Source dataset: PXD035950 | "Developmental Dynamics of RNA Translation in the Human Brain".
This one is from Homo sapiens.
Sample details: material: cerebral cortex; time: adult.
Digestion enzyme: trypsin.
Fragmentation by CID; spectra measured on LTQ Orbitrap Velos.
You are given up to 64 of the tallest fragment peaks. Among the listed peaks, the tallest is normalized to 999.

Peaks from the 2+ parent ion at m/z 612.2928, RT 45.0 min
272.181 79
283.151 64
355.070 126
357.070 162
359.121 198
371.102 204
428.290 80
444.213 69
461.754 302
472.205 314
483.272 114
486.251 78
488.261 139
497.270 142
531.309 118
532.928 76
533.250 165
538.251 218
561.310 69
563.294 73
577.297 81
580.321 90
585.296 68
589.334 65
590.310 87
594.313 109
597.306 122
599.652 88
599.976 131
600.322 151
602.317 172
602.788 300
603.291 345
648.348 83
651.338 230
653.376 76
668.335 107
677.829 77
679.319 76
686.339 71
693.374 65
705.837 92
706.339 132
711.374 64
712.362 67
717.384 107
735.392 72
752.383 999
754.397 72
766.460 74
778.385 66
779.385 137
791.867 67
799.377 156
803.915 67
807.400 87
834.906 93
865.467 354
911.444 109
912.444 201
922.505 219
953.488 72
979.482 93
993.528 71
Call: DDQITLDEFK (secure, 99%)
Modified residues: none | Formula: C53H82N12O21 | Calculated mass: 1222.5717 Da | Precursor error: -0.6 ppm | Share of listed intensity explained: 37% | Cleavages seen: 5 of 9 | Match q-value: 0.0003 | Protein match: Visinin-like protein 1 (VSNL1, P62760) | Location: 163-172 | Neutral mass: 1222.571 Da | Residues whose order the peaks leave open: D7-K10
Annotated peaks: 538.251: y4, 651.338: y5 +L, 752.383: y6 +T, 865.467: y7 +I, 993.528: y8 +Q, 497.270: y8 2+, 359.121: b3 +DDQ, 472.205: b4 +I, 686.339: b6 +TL, 488.261: y8-H2O 2+, 668.335: b6-H2O, 444.213: a4, 603.291: precursor-H2O 2+